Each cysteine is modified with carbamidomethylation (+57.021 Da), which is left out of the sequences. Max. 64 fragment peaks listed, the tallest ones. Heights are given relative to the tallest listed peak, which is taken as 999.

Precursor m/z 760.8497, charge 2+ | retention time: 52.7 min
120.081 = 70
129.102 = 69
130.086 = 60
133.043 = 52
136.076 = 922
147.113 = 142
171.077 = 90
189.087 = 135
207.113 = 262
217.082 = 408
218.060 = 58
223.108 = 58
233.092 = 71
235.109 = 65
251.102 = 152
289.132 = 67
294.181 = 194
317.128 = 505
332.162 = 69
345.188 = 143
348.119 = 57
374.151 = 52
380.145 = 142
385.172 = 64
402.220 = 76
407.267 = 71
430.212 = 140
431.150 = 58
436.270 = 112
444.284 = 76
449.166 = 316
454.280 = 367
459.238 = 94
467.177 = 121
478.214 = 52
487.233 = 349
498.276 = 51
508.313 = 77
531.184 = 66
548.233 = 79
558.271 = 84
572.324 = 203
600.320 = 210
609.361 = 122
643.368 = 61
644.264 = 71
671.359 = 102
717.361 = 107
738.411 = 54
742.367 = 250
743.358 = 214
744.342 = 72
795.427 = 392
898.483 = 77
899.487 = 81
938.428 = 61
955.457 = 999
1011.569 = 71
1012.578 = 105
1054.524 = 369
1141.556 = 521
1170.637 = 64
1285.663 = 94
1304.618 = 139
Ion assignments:
147.11 → y_1
294.18 → y_2
407.27 → y_3
508.31 → y_4
609.36 → y_5
795.43 → y_7
955.46 → y_8
1054.52 → y_9
1141.56 → y_10
1304.62 → y_11
217.08 → b_2
380.15 → b_3
467.18 → b_4
129.10 → y_1-H2O
130.09 → y_1-NH3
938.43 → y_8-NH3
449.17 → b_4-H2O
548.23 → b_5-H2O
189.09 → a_2
218.06 → internal CG
223.11 → internal YS-CO
233.09 → internal YS-H2O
251.10 → internal YS
317.13 → internal VCG
120.08 → Imm-F
133.04 → Imm-C(cam)
136.08 → Imm-Y
Rank 1: TDYSVCGETTIFK [99%]
Mods: only the fixed ones | Precursor error: -1.1 ppm | Explained intensity: 60% | Bond coverage: 10 of 12 | Protein's organism: Aspergillus oryzae | Precursor neutral mass: 1519.685 Da | Residues whose order the peaks leave open: T1-D2, G7-E8

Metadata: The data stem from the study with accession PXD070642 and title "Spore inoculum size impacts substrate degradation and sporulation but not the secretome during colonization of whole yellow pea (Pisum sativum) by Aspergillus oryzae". The study covers Lathyrus oleraceus and Aspergillus oryzae RIB40. Protein digestion was performed with trypsin. Acquisition was done on Orbitrap Exploris 480.